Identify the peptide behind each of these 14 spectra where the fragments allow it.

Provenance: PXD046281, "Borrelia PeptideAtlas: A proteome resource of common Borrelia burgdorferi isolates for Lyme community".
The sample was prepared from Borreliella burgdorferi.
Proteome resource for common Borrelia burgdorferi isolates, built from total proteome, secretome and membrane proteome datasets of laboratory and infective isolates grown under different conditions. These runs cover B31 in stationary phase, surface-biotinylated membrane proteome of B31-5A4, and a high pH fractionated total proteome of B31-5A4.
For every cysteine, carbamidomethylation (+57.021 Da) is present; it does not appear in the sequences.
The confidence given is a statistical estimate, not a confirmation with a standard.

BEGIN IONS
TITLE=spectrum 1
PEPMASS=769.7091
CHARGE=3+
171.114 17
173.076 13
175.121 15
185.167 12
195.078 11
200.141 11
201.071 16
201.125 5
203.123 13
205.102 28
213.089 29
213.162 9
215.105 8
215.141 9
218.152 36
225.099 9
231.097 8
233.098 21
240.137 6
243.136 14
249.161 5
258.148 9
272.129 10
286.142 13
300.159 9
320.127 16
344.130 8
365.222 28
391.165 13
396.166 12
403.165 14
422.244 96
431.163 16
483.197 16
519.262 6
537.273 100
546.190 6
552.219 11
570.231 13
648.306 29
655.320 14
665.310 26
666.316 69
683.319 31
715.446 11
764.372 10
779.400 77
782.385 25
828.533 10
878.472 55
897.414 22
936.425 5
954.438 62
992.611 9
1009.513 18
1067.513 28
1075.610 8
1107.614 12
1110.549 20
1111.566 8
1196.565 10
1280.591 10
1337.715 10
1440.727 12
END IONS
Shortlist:
1. GNSHSSIVDGLETMVLEN[Deamidated]GFAK selected as M+1	almost certain, 99%
Observed mass: 2306.105 Da (M+1 peak)
Stretches of unproven order: G1-H4, A21-K22
Peak labels:
  171.114 internal GL
  185.167 internal IV-CO
  200.141 y2-H2O
  201.125 y2-NH3
  205.102 internal GF
  213.089 internal ET-H2O
  213.162 internal IV
  215.105 internal VD
  215.141 internal LE-CO
  218.152 y2
  225.099 internal SH
  231.097 internal ET
  233.098 b5-H2O++
  243.136 internal LE
  272.129 internal VDG
  286.142 internal DGL
  300.159 internal GLE
  320.127 internal N[Deamidated]GF
  365.222 y3
  391.165 internal N[Deamidated]GFA
  396.166 b4
  422.244 y4
  483.197 b5
  537.273 y5
  552.219 b6-H2O
  570.231 b6
  648.306 y6-H2O
  655.320 a7
  665.310 b7-H2O
  666.316 y6
  683.319 b7
  764.372 b15++
  779.400 y7
  782.385 b8
  878.472 y8
  897.414 b9
  936.425 b10-H2O
  954.438 b10
  1009.513 y9
  1067.513 b11
  1110.549 y10
  1111.566 y10 isotope
  1196.565 b12
  1280.591 b13-NH3

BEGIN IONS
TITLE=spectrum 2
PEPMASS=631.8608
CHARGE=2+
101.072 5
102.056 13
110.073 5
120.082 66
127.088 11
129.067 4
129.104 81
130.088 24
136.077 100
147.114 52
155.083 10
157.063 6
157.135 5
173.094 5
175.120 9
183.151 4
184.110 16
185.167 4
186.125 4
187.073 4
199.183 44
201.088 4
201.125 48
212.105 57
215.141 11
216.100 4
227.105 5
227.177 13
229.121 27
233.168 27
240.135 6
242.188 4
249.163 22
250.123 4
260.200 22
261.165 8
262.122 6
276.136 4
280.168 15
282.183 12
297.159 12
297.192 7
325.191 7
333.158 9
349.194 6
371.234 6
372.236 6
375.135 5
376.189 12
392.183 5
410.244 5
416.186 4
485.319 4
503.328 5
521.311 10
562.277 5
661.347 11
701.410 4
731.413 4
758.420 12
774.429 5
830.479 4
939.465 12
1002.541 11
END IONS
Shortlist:
1. FIN[Deamidated]ILEGSQIK	almost certain, 99%
Observed mass: 1261.707 Da
Stretches of unproven order: F1-I2, G7-Q9
Peak labels:
  101.072 imm. Q
  102.056 imm. E
  120.082 imm. F
  129.104 y1-H2O
  130.088 y1-NH3
  147.114 y1
  233.168 a2
  242.188 y2-H2O
  260.200 y2
  261.165 b2
  371.234 y3-NH3
  376.189 b3
  661.347 y6
  731.413 b6
  774.429 y7
  1002.541 y9

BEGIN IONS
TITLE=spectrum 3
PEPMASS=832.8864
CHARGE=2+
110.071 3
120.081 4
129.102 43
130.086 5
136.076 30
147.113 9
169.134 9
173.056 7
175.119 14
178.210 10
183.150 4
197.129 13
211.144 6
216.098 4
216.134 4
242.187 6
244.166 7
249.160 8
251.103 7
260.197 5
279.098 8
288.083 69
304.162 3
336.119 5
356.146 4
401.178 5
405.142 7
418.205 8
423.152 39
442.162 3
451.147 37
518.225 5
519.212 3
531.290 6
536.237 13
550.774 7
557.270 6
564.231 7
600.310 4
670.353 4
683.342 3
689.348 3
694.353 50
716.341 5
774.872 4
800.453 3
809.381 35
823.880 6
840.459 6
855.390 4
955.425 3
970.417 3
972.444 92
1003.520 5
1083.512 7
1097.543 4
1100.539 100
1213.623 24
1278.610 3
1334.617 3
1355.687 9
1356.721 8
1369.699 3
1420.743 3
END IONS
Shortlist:
1. N[Deamidated]GDYIKYDYINER selected as M+1	almost certain, 99%
Observed mass: 1663.758 Da (M+1 peak)
Stretches of unproven order: none
Peak labels:
  136.076 imm. Y
  173.056 b2
  175.119 y1
  242.187 internal IK
  251.103 internal DY-CO
  279.098 internal DY
  288.083 b3
  304.162 y2
  336.119 internal GDY
  401.178 y3-NH3
  418.205 y3
  423.152 a4
  442.162 internal YDY
  451.147 b4
  531.290 y4
  536.237 a5
  550.774 y8++
  564.231 b5
  694.353 y5
  774.872 y12++
  809.381 y6
  823.880 prec-NH3++
  855.390 b7
  955.425 y7-NH3
  970.417 b8
  972.444 y7
  1083.512 y8-NH3
  1100.539 y8
  1213.623 y9

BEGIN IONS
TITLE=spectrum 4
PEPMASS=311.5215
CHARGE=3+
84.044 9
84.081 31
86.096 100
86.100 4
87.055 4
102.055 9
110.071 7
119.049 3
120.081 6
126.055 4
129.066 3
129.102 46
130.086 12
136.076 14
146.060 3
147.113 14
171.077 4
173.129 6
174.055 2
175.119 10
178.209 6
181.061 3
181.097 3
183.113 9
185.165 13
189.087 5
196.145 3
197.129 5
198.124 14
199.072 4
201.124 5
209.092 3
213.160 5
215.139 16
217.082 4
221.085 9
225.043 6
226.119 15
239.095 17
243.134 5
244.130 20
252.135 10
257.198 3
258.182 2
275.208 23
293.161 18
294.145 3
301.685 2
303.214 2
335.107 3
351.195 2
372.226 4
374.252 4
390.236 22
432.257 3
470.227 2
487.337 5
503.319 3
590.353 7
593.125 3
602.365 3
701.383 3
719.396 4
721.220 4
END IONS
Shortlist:
1. VLESLN[Deamidated]KK selected as M+1	almost certain, 99%
Observed mass: 931.543 Da (M+1 peak)
Stretches of unproven order: V1-L2
Peak labels:
  84.044 imm. E-H2O
  84.081 imm. K-NH3
  86.096 imm. L/I
  102.055 imm. E
  129.102 y1-H2O
  130.086 y1-NH3
  147.113 y1
  185.165 a2
  213.160 b2
  257.198 y2-H2O
  258.182 y2-NH3
  275.208 y2
  351.195 y6-H2O++
  372.226 y3-H2O
  390.236 y3
  503.319 y4
  590.353 y5
  701.383 y6-H2O
  719.396 y6

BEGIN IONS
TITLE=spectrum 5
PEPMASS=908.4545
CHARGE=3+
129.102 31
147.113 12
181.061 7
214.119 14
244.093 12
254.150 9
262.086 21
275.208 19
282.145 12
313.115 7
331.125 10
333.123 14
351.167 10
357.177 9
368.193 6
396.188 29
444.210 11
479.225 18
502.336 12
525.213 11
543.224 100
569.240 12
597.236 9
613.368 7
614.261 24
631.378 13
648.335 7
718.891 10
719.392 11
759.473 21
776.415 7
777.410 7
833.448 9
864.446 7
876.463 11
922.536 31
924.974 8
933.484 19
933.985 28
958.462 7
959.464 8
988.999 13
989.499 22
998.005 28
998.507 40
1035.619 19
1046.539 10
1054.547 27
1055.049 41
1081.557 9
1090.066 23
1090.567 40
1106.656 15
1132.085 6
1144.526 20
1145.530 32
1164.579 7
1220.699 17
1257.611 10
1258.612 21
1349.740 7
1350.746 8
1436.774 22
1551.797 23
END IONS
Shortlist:
1. [Gln->pyro-Glu]-QAVNM[Oxidation]ALENSLDSENALYKENIKK selected as M+2	almost certain, 99%
Observed mass: 2722.342 Da (M+2 peak)
Stretches of unproven order: Q1-V3, S10-L11, N21-I22
Peak labels:
  129.102 y1-H2O
  147.113 y1
  214.119 internal VN
  244.093 internal EN
  254.150 a3
  262.086 internal NM[Oxidation]
  275.208 y2
  282.145 b3
  313.115 internal ENS-H2O
  331.125 internal ENS
  333.123 internal NM[Oxidation]A
  357.177 internal LEN
  368.193 a4
  396.188 b4
  444.210 internal LENS
  479.225 b5-CH4SO
  502.336 y4
  525.213 b5-H2O
  543.224 b5
  597.236 b6-NH3
  613.368 y5-H2O
  614.261 b6
  631.378 y5
  718.891 y12++
  719.392 y12++ isotope
  759.473 y6
  876.463 y15++
  922.536 y7
  924.974 y16-NH3++
  933.484 y16++
  933.985 y16++ isotope
  988.999 y17-H2O++
  989.499 y17-NH3++
  998.005 y17++
  998.507 y17++ isotope
  1035.619 y8
  1054.547 y18++
  1055.049 y18++ isotope
  1081.557 y19-NH3++
  1090.066 y19++
  1090.567 y19++ isotope
  1106.656 y9
  1220.699 y10
  1349.740 y11
  1350.746 y11 isotope
  1436.774 y12
  1551.797 y13

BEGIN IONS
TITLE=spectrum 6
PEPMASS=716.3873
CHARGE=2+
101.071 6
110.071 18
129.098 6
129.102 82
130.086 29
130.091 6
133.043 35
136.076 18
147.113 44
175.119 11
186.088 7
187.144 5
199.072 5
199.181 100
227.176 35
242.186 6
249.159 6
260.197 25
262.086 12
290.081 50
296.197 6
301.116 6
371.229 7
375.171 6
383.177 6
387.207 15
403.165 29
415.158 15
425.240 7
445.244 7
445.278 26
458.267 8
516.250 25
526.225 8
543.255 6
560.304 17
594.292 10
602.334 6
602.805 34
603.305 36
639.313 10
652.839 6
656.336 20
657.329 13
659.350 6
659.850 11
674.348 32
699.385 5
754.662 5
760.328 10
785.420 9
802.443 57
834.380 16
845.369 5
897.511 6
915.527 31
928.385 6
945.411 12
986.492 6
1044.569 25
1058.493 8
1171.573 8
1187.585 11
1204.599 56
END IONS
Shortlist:
1. LICEIKNDGQIK selected as M+1	almost certain, 99%
Observed mass: 1430.760 Da (M+1 peak)
Stretches of unproven order: G9-Q10
Peak labels:
  101.071 imm. Q
  129.102 y1-H2O
  130.086 y1-NH3
  133.043 imm. C(cam)
  147.113 y1
  186.088 internal GQ
  199.181 a2
  227.176 b2
  242.186 y2-H2O
  260.197 y2
  262.086 internal CE-CO
  290.081 internal CE
  301.116 internal DGQ
  371.229 y3-NH3
  387.207 b3
  403.165 internal ICE
  415.158 internal NDGQ
  445.278 y4
  458.267 y8++
  516.250 b4
  560.304 y5
  594.292 y10-NH3++
  602.805 y10++
  603.305 y10++ isotope
  656.336 y6-H2O
  657.329 y6-H2O isotope
  659.350 y11++
  659.850 y11++ isotope
  674.348 y6
  785.420 y7-NH3
  802.443 y7
  897.511 y8-H2O
  915.527 y8
  986.492 b8
  1044.569 y9
  1171.573 b10
  1204.599 y10

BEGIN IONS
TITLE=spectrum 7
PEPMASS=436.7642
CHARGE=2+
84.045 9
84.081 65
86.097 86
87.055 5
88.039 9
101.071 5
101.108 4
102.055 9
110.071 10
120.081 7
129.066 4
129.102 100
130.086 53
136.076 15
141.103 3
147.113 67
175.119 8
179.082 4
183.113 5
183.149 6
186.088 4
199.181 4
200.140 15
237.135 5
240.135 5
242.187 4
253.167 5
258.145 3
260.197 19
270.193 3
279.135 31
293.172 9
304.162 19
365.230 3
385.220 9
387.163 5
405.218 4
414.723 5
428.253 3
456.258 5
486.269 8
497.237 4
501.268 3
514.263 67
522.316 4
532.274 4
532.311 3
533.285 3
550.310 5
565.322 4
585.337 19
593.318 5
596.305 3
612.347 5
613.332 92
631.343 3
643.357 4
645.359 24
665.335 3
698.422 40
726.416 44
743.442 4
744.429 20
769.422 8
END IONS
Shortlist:
1. LRN[Deamidated]EVLK	almost certain, 99%
Observed mass: 871.514 Da
Stretches of unproven order: L1-R2
Peak labels:
  84.045 imm. E-H2O
  84.081 imm. K-NH3
  86.097 imm. L/I
  101.108 imm. K
  102.055 imm. E
  129.102 y1-H2O
  130.086 y1-NH3
  147.113 y1
  242.187 y2-H2O
  253.167 b2-NH3
  260.197 y2
  270.193 b2
  385.220 b3
  428.253 prec-NH3++
  486.269 a4
  497.237 b4-NH3
  514.263 b4
  585.337 a5
  596.305 b5-NH3
  613.332 b5
  698.422 a6
  726.416 b6

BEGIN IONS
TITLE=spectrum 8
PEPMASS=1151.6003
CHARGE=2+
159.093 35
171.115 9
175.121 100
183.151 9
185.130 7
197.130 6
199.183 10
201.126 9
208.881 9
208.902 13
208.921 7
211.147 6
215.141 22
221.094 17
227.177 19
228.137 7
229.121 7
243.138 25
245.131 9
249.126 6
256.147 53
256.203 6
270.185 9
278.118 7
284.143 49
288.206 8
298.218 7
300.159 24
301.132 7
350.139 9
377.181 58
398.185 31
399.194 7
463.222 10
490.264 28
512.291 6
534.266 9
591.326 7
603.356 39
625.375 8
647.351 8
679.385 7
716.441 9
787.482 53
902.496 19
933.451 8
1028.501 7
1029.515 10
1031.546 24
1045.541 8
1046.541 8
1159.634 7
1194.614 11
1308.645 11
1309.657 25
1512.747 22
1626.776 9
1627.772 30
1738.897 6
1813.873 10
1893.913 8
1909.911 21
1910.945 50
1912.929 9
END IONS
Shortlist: none found
Observed mass: 2301.186 Da

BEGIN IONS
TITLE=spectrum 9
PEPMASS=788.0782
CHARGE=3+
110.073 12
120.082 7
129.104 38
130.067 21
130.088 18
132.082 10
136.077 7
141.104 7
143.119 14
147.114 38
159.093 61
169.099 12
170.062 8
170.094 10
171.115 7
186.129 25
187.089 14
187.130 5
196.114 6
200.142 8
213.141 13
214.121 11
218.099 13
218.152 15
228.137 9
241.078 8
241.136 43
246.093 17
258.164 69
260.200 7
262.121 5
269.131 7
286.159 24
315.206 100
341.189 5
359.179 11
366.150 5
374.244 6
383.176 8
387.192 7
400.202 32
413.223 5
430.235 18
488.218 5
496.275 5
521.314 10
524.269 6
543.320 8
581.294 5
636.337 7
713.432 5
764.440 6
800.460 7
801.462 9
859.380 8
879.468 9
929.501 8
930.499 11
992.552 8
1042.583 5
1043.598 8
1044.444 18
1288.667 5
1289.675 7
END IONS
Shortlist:
1. LICHGYDANLNVLDKDFNLK	almost certain, 99%
Observed mass: 2361.213 Da
Stretches of unproven order: L1-H4, Y6-D7, A8-V12
Peak labels:
  110.073 imm. H
  120.082 imm. F
  129.104 y1-H2O
  130.088 y1-NH3
  136.077 imm. Y
  147.114 y1
  260.200 y2
  374.244 y3
  496.275 a4
  521.314 y4
  524.269 b4
  581.294 b5
  636.337 y5
  764.440 y6
  859.380 b7
  879.468 y7
  992.552 y8

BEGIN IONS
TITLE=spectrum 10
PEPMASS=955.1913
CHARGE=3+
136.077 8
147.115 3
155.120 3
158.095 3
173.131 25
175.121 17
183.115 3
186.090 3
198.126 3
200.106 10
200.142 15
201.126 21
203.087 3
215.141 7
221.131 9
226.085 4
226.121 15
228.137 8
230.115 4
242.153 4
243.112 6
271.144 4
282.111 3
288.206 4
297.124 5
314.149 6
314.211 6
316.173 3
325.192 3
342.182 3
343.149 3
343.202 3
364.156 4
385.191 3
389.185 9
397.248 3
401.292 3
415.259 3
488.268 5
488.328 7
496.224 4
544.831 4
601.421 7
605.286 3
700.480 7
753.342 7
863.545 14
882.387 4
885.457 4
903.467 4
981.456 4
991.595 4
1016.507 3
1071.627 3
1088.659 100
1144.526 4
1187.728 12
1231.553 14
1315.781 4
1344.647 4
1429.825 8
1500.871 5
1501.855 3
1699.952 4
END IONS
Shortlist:
1. SILTQSAMAM[Oxidation]IAQANQVPQYVLSLLR selected as M+1	highly likely, 95%
Observed mass: 2862.552 Da (M+1 peak)
Stretches of unproven order: S1-I2, Q5-A9, M10-I11, A12-Q13, V21-L22
Peak labels:
  136.077 imm. Y
  158.095 y1-NH3
  173.131 a2
  175.121 y1
  183.115 b2-H2O
  186.090 internal AN
  198.126 internal PQ-CO
  200.106 internal AQ
  200.142 internal QV-CO
  201.126 b2
  203.087 internal AM
  215.141 internal LT
  226.121 internal PQ
  228.137 internal QV
  230.115 internal TQ
  243.112 internal NQ
  271.144 internal AQA
  288.206 y2
  314.149 internal QAN
  314.211 b3
  325.192 internal QVP
  342.182 internal NQV
  343.202 internal LTQ
  385.191 internal AQAN
  389.185 internal PQY
  397.248 b4-H2O
  401.292 y3
  415.259 b4
  488.328 y4
  544.831 y9++
  700.480 y6
  863.545 y7
  885.457 b9-H2O
  903.467 b9
  991.595 y8
  1071.627 y9-NH3
  1088.659 y9
  1187.728 y10
  1315.781 y11
  1429.825 y12
  1500.871 y13
  1501.855 y13 isotope
  1699.952 y15

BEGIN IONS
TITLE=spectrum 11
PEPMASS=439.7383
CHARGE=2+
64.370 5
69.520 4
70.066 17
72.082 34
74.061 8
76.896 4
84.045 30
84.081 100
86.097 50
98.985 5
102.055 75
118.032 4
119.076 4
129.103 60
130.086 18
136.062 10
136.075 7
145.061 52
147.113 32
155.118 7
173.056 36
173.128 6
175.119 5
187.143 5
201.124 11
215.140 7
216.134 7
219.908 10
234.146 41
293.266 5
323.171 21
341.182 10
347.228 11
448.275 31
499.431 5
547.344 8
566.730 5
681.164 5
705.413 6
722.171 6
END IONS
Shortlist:
1. [Acetyl]-EGTVTLSK selected as M+2	almost certain, 99%
Observed mass: 877.462 Da (M+2 peak)
Stretches of unproven order: G2-T3
Peak labels:
  72.082 imm. V
  74.061 imm. T
  84.045 imm. E-H2O
  84.081 imm. K-NH3
  86.097 imm. L/I
  102.055 imm. E
  129.103 y1-H2O
  130.086 y1-NH3
  147.113 y1
  216.134 y2-H2O
  234.146 y2
  347.228 y3
  448.275 y4
  547.344 y5
  705.413 y7

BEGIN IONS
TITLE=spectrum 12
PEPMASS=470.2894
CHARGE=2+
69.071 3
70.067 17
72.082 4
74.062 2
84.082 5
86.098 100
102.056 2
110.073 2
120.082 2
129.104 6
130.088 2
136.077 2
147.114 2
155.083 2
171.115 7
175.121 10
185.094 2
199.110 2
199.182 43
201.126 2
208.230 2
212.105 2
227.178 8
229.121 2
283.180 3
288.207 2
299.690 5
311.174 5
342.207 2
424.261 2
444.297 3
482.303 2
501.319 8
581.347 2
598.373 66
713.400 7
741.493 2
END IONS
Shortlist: unknown
Observed mass: 938.564 Da

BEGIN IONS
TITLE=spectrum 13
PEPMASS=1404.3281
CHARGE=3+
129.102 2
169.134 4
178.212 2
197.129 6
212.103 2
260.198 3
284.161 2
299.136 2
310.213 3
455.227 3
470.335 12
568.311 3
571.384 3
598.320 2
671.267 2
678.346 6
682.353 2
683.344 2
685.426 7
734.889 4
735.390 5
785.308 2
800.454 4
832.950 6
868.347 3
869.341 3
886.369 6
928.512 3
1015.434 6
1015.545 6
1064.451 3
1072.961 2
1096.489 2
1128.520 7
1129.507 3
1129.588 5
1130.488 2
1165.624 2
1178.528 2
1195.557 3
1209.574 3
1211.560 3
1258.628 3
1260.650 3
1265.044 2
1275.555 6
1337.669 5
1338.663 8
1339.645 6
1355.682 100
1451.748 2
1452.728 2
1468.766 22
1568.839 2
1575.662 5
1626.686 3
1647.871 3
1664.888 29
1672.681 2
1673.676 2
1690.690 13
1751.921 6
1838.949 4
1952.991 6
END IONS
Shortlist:
1. GVEENNKDELM[Oxidation]QGDDPNSGVINSSPVLPENSQDNTPILK selected as M+1	highly likely, 95%
Observed mass: 4209.962 Da (M+1 peak)
Stretches of unproven order: G1-E9, Q12-D14, P16-V20, P25-V26, P36-I37, L38-K39
Peak labels:
  129.102 a2
  169.134 internal PV-CO
  197.129 internal PV
  212.103 internal PN
  260.198 y2
  284.161 internal SPV
  299.136 internal PNS
  310.213 internal PVL
  455.227 internal PNSGV
  470.335 y4
  568.311 internal PNSGVI
  571.384 y5
  671.267 internal PENSQD
  678.346 y12++
  685.426 y6
  734.889 y13++
  735.390 y13++ isotope
  800.454 y7
  832.950 y15++
  928.512 y8
  1015.434 b9
  1015.545 y9
  1064.451 b20-NH3++
  1072.961 b20++
  1128.520 b10
  1129.507 b21++
  1129.588 y10
  1211.560 b11-CH4SO
  1258.628 y11
  1260.650 y24++
  1265.044 b24-NH3++
  1275.555 b11
  1337.669 y12-H2O
  1338.663 y12-NH3
  1339.645 y12-NH3 isotope
  1355.682 y12
  1451.748 y13-NH3
  1452.728 y13-NH3 isotope
  1468.766 y13
  1575.662 b14
  1626.686 b15-CH4SO
  1647.871 y15-NH3
  1664.888 y15
  1672.681 b15-H2O
  1673.676 b15-NH3
  1690.690 b15
  1751.921 y16
  1838.949 y17
  1952.991 y18

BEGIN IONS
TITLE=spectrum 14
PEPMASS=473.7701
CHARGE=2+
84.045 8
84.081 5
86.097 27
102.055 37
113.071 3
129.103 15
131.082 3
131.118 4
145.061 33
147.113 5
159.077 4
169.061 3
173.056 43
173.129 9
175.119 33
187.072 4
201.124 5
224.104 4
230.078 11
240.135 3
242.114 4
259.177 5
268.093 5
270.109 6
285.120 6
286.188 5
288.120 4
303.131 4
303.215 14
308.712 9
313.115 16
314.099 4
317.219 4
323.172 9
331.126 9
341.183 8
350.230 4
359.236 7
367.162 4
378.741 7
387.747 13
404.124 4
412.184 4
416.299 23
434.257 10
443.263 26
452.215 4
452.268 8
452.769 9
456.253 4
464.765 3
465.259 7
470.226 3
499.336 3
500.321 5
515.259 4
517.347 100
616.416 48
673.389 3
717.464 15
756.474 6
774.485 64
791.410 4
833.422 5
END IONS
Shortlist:
1. [Acetyl]-EGTVTLKR selected as M+1	highly likely, 90%
Observed mass: 945.526 Da (M+1 peak)
Stretches of unproven order: none
Peak labels:
  84.045 imm. E-H2O
  84.081 imm. K-NH3
  86.097 imm. L/I
  102.055 imm. E
  131.082 internal GT-CO
  159.077 internal GT
  173.129 internal TV-CO
  175.119 y1
  201.124 internal TV
  259.177 y4++
  286.188 y2-NH3
  303.215 y2
  308.712 y5++
  350.230 y6-H2O++
  359.236 y6++
  378.741 y7-H2O++
  387.747 y7++
  416.299 y3
  464.765 prec-NH3++
  465.259 prec-NH3++ isotope
  499.336 y4-H2O
  500.321 y4-NH3
  517.347 y4
  616.416 y5
  717.464 y6
  756.474 y7-H2O
  774.485 y7